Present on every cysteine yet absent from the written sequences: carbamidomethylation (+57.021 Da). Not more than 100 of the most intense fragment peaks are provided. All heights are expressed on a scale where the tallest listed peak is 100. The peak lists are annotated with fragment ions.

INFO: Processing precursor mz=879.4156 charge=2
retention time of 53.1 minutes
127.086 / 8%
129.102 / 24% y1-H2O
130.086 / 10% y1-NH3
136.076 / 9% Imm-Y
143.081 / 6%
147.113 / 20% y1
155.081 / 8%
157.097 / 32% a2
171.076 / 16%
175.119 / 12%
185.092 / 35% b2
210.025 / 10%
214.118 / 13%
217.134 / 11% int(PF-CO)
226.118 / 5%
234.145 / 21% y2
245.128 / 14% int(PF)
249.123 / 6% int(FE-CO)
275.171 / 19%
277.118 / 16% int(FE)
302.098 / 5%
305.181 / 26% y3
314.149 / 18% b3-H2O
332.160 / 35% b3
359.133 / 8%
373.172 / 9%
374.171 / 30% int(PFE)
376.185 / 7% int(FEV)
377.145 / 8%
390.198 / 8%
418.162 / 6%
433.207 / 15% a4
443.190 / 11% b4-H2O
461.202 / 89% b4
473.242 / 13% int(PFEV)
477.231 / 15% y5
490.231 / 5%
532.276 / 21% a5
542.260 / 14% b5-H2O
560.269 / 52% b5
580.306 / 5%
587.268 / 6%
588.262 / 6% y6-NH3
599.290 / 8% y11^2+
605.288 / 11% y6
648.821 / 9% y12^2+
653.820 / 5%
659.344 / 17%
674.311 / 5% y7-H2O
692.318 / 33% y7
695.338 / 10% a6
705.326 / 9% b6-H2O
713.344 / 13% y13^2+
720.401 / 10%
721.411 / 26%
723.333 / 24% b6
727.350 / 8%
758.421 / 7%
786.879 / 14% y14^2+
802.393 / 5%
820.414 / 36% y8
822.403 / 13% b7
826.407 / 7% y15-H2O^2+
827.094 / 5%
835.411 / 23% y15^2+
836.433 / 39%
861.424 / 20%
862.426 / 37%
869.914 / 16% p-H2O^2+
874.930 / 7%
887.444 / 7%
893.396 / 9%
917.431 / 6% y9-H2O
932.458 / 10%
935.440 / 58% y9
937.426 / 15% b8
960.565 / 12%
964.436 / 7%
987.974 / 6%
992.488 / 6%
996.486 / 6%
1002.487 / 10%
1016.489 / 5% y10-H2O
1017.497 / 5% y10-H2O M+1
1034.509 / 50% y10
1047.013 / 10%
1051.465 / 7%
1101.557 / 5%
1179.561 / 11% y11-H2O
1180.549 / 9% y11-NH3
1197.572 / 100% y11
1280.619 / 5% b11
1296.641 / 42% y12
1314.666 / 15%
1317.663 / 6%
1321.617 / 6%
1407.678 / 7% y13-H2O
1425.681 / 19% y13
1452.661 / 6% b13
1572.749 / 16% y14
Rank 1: SPFEVYVDKSQGDASK at M+1
Posterior probability: 90%
Backbone bonds with an ion: 14 of 15
Source protein: Filamin-A (FLNA, P21333)
Residues: 368-383
Observed mass: 1756.817 Da (M+1 peak)
Order not fixed by the main ion series: G12-D13

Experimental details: Source species: Homo sapiens. Experimental condition: material: lung tissue; clinical group: lung adenocarcinoma tumor; method: nanoLC-MS/MS, Q Exactive Plus, data-dependent, label-free. The protease used was trypsin. How were the ions fragmented? By HCD.